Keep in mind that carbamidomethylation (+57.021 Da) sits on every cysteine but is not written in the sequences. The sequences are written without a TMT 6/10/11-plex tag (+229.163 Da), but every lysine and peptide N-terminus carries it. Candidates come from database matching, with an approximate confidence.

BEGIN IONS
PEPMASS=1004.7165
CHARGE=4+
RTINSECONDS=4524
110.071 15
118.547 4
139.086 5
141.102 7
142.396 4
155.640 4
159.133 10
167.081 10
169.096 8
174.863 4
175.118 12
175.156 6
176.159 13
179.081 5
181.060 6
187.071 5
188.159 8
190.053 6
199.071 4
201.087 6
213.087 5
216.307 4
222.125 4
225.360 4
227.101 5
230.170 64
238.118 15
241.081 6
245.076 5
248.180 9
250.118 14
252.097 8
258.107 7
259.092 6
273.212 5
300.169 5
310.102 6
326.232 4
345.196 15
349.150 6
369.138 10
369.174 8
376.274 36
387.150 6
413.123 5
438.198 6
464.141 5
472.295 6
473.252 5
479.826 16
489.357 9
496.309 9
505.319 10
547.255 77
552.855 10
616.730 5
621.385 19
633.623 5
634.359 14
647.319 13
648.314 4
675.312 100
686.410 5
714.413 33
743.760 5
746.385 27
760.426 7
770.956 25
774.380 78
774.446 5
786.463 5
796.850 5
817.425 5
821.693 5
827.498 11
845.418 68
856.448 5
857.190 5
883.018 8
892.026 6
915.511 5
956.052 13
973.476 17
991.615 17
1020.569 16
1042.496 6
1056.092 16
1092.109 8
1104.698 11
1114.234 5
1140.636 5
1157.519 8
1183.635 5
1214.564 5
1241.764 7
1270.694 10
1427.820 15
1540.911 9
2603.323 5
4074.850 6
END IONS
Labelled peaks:
y1 +K: 376.27
y2 +E: 505.32
y3 +E: 634.36
y4 +K: 991.62
y4^2: 496.31
y5 +I: 1104.70
y5^2: 552.86
y6 +H: 1241.76
y6^2: 621.39
y8 +GE: 1427.82
y8^2: 714.41
y9 +L: 1540.91
y9^2: 770.96
y10^2 +L: 827.50
y12^2 +EQ: 956.05
y13^2 +E: 1020.57
y14^2 +A: 1056.09
y16^3 +PA: 760.43
b1 +D: 345.20
b3 +SD: 547.26
b4 +Q: 675.31
b5 +V: 774.38
b6 +A: 845.42
b7 +Q: 973.48
y11-17^2: 883.02
b8-98: 1042.50
b9-98: 1157.52
a4: 647.32
a5: 746.39
a6: 817.43
internal PA-28: 141.10
internal PA: 169.10
internal GE: 187.07
internal AE: 201.09
internal EE-18: 241.08
internal EQ: 258.11
internal EE: 259.09
internal EEQ-18: 369.14
internal PAAE: 369.17
internal EEQ: 387.15
imm(H): 110.07
tag ion: 230.17
Suggested sequence: DSDQVAQS(ph)DGEES(ph)PAAEEQLLGEHIKEEK
Estimated probability: 90%
Not ruled out: n/a
Modified residues: phosphorylation on S8 and phosphorylation on S13
Elemental formula: C154[13C]12H268N39[15N]3O68P2
Precursor mass error: -5.6 ppm
Explained intensity: 70%
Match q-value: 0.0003
Protein's organism: Homo sapiens
Measured neutral mass: 4014.837 Da
Stretches of unproven order: S2-D3, S8-S13, P14-A15, E18-Q19, G22-E23

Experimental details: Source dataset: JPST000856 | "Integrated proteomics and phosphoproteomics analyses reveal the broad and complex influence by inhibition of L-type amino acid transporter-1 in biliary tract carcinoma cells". The biological source of the sample is Homo sapiens. Experimental condition: strain: KKU-213; material: biliary tract cancer cells; extract: IMAC phosphopeptide enrichment. The peptides result from digestion with trypsin. The spectra were recorded on Q Exactive.